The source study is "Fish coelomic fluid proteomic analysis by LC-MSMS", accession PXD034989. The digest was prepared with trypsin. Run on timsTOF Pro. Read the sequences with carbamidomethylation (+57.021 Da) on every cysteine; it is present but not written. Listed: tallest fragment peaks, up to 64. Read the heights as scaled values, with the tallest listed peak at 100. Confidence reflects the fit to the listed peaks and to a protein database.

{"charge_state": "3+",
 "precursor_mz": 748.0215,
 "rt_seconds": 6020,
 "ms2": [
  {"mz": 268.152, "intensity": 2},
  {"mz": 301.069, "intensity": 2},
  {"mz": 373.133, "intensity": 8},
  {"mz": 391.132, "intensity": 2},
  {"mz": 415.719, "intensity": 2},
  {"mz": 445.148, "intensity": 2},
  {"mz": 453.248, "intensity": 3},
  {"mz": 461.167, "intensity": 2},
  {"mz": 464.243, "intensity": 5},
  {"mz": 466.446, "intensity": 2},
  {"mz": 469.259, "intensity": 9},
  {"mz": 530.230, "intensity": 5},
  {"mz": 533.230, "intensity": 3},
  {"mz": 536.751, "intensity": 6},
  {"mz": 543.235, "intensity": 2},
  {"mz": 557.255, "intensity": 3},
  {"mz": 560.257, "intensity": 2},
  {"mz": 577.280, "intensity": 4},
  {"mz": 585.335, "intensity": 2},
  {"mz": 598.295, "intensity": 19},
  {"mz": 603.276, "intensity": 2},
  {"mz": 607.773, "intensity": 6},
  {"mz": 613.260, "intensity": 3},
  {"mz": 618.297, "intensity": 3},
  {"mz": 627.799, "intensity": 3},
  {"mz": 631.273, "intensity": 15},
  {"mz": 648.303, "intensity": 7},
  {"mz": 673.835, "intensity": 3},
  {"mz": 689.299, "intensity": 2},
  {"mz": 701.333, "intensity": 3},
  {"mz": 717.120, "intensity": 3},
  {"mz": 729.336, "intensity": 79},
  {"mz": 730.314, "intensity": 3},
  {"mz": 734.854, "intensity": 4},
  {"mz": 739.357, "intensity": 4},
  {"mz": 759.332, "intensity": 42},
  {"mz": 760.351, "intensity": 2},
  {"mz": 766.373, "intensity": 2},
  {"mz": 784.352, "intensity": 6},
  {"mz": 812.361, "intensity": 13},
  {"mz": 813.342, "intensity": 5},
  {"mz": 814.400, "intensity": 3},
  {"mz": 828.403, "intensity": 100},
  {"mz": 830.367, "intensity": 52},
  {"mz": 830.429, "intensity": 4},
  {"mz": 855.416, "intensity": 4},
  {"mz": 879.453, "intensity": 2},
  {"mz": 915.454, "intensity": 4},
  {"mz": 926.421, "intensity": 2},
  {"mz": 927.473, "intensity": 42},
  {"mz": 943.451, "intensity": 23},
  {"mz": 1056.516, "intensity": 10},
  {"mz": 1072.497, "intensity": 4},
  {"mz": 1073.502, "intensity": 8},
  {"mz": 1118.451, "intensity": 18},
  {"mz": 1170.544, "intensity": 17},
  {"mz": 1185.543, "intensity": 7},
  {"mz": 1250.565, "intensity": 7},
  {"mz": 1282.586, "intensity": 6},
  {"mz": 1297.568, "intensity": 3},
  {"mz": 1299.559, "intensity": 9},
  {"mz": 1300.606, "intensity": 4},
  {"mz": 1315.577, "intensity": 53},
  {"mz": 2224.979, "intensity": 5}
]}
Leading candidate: TPM(+15.99)DVAQAIENEVVMEFFR
Chance of being right: 99%
Elemental formula: C98H152N24O32S2
Intensity explained: 74%
Bond coverage: 12 of 18
Source protein: asparaginase (LPP60, B5X1B1)
Protein positions: 575-593
Residues whose order the peaks leave open: T1-D4, V5-A6, F17-R19
Peak assignments: int(ENE) at 373.13, b4 at 461.17, y7(2+) at 464.24, y3 at 469.26, int(PM(+15.99)DVA) at 530.23, y4 at 598.30, a6 at 603.28, b6-H2O at 613.26, b6 at 631.27, y5 at 729.34, b7 at 759.33, b8-CH4SO at 766.37, b8-H2O at 812.36, b8-NH3 at 813.34, y6 at 828.40, b8 at 830.37, b9-CH4SO at 879.45, a9 at 915.45, b9-NH3 at 926.42, y7 at 927.47, b9 at 943.45, y8 at 1056.52, b10 at 1072.50, b12-H2O at 1297.57, b12 at 1315.58